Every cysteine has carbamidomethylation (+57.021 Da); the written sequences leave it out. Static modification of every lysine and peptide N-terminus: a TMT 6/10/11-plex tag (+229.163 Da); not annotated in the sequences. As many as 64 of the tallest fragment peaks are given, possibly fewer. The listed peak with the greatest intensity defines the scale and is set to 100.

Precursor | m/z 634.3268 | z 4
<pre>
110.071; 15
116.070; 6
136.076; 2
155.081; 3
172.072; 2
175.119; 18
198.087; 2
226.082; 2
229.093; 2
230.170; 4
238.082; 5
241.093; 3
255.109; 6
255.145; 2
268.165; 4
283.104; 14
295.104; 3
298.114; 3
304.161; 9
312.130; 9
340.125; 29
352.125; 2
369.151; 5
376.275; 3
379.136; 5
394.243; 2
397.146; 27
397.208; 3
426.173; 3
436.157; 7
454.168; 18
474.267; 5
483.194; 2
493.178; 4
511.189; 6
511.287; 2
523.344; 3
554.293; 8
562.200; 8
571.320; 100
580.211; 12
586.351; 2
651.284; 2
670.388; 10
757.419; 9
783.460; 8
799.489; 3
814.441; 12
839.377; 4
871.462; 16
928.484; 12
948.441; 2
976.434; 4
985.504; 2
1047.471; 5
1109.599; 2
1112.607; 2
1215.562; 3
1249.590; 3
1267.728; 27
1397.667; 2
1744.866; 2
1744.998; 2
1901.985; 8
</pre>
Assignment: STSSSCHAPAVTQHAPYFK (0.90)
Modifications: only the fixed ones
Monoisotopic mass: 2533.2789 Da
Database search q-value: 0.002
Source protein: Thioredoxin-dependent peroxide reductase, mitochondrial (PRDX3, P30048)
Position in protein: 55-73
Neutral mass: 2533.278 Da
Fragment annotation: 376.275 [y1], 523.344 [y2], 783.460 [y4], 928.484 [y14^2+], 839.377 [b6], 976.434 [b7], 1047.471 [b8], 1215.562 [b10], 1397.667 [b12-H2O], 948.441 [a7], 110.071 [imm. H], 136.076 [imm. Y], 230.170 [tag ion]

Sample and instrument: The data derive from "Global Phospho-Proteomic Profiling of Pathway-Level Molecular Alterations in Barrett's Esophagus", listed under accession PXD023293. Species of origin: Homo sapiens. Sample conditions: material: esophageal biopsy; multiplexed: Barrett's esophagus, paired adjacent normal and non-Barrett's control biopsies. Digestion protease: trypsin. Recorded on Q Exactive HF-X. Fragment m/z values are singly charged equivalents where a charge could be assigned, and as recorded otherwise.